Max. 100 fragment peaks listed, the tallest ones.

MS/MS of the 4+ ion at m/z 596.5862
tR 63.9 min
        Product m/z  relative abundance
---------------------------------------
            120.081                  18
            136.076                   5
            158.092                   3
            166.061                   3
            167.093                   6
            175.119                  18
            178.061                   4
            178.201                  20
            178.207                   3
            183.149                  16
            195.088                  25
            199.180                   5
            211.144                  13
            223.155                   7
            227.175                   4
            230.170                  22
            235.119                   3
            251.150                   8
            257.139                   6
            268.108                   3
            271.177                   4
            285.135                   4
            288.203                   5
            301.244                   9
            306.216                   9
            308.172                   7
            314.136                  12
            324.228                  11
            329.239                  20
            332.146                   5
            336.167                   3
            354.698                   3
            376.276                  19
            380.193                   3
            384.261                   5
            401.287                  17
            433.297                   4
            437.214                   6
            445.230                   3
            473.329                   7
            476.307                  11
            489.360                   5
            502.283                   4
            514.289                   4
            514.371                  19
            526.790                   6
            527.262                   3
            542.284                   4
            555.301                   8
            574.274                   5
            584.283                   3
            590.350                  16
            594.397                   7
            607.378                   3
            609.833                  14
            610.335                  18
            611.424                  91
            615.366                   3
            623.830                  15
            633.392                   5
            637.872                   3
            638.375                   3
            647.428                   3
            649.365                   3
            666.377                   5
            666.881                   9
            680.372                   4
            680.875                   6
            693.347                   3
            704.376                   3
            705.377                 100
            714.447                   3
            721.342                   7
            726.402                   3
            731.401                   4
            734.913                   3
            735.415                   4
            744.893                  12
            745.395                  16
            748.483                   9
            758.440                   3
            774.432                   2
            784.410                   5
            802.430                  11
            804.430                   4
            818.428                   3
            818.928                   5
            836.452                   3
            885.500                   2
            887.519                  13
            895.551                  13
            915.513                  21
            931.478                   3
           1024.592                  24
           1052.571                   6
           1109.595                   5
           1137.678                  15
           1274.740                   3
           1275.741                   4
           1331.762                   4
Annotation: 705.377 [b4] | 611.424 [y5] | 195.088 [internal HG] | 1024.592 [y8] | 230.170 [tag ion] | 915.513 [b6] | 329.239 [b1] | 514.371 [y4] | 175.119 [y1] | 120.081 [Imm-F] | 401.287 [y3] | 745.395 [b11^2 M+1] | 590.350 [b3] | 183.149 [internal PI-CO] | 1137.678 [y9] | 623.830 [b9^2] | 895.551 [y7] | 887.519 [a6] | 211.144 [internal PI] | 744.893 [b11^2] | 324.228 [internal PLL] | 476.307 [b2] | 802.430 [b5] | 301.244 [a1] | 306.216 [y5^2] | 748.483 [y6] | 555.301 [b8^2] | 251.150 [internal IH] | 594.397 [y5-NH3] | 308.172 [internal IHG] | 223.155 [internal IH-CO] | 526.790 [b7^2] | 167.093 [internal HG-CO] | 680.875 [b10^2 M+1] | 257.139 [internal FH-CO] | 1052.571 [b7] | 437.214 [internal GHIE] | 1109.595 [b8] | 384.261 [y3-NH3] | 199.180 [internal LL-CO] | 666.377 [y11^2] | 818.928 [b12^2 M+1] | 288.203 [y2] | 332.146 [internal HGH] | 285.135 [internal FH] | 271.177 [y2-NH3] | 227.175 [internal LL] | 542.284 [internal PIHGH] | 1275.741 [y10 M+1] | 680.372 [b10^2] | 1331.762 [y11] | 735.415 [y12^2 M+1] | 527.262 [internal HIEF] | 638.375 [y10^2 M+1] | 818.428 [b12^2] | 726.402 [y12-NH3^2] | 235.119 [internal HP] | 637.872 [y10^2] | 380.193 [internal HIE] | 445.230 [internal IHGH] | 734.913 [y12^2] | 1274.740 [y10] | 158.092 [y1-NH3] | 774.432 [a5]
Peptide call: (+229.16)-VFNDPIHGHIEFHPLLIR
Chance of being right: 0.99
Close rivals: none in contention
PTMs: a TMT 6/10/11-plex tag on the N-terminus
Chemical formula: C110[13C]4H172N29[15N]O26
Calculated monoisotopic mass: 2382.3164 Da
Mass error: -0.3 ppm
Share of listed intensity explained: 78%
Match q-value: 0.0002
Protein: Deoxynucleoside triphosphate triphosphohydrolase SAMHD1 (Samhd1, Q60710)
Organism: Mus musculus

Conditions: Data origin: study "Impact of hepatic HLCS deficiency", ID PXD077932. The sample analysed here came from Mus musculus. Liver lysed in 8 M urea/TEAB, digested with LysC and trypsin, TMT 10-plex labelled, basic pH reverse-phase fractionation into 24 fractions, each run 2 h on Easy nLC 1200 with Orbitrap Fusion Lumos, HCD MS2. The sample: run type: fraction series; material: liver; genotype: Hlcs floxed; time: 24 h fasted; tmt mix: eGFP-injected control and iCre-injected Hlcs liver knockout; fraction: 10. Proteolytic enzyme: trypsin. Fragment spectra were generated by HCD and measured on Orbitrap Fusion Lumos.